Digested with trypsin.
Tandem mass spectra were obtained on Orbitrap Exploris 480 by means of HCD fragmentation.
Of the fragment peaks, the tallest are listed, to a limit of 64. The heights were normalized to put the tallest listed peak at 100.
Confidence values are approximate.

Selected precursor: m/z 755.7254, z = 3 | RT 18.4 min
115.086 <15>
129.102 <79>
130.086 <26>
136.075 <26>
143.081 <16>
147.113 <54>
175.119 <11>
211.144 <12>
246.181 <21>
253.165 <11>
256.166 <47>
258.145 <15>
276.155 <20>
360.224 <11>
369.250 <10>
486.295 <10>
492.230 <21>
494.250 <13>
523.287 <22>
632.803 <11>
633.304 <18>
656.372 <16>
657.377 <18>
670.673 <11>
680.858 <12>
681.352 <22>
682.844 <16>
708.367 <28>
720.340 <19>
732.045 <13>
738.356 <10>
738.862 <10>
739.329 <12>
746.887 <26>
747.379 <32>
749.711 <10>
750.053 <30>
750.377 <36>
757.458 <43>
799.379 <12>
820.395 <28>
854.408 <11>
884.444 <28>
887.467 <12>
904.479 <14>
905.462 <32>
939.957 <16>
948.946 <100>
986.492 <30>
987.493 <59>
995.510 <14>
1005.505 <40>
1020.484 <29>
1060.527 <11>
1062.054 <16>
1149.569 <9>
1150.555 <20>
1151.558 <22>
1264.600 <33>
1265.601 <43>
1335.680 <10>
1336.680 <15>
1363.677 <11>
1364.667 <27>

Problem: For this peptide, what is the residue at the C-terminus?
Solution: Lysine, written K.

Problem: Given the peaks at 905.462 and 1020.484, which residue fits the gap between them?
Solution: The interval measures 115.022 and matches aspartate (D), residue mass 115.027.

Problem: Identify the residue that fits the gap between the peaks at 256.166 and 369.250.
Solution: The peaks are 113.084 apart, matching leucine or isoleucine (L/I) with residue mass 113.084.

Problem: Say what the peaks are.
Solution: [(147.113, "y1"), (276.155, "y2"), (492.230, "y4"), (720.340, "y6"), (905.462, "y8"), (1020.484, "y9"), (681.352, "y12(2+)"), (738.862, "y13(2+)"), (820.395, "y14(2+)"), (884.444, "y15(2+)"), (1005.505, "y17(2+)"), (670.673, "y17(3+)"), (1062.054, "y18(2+)"), (708.367, "y18(3+)"), (732.045, "y19(3+)"), (143.081, "b2"), (256.166, "b3"), (369.250, "b4"), (904.479, "b8"), (680.858, "b12(2+)"), (887.467, "b16(2+)"), (995.510, "b18(2+)"), (129.102, "y1-H2O"), (130.086, "y1-NH3"), (258.145, "y2-H2O"), (939.957, "y16-H2O(2+)"), (115.086, "a2"), (750.053, "prec-NH3(3+)"), (136.075, "immonium Y")]

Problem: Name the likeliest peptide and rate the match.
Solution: AALLEKYDVNKDGKLDSEEK [secure, 99%]
Probable co-eluting peptide: LRIGTDTNDYNVK, charge 2, m/z 754.89; its peaks: y2 246.181, y3 360.224, y4 523.287, b6 656.372, b9 986.492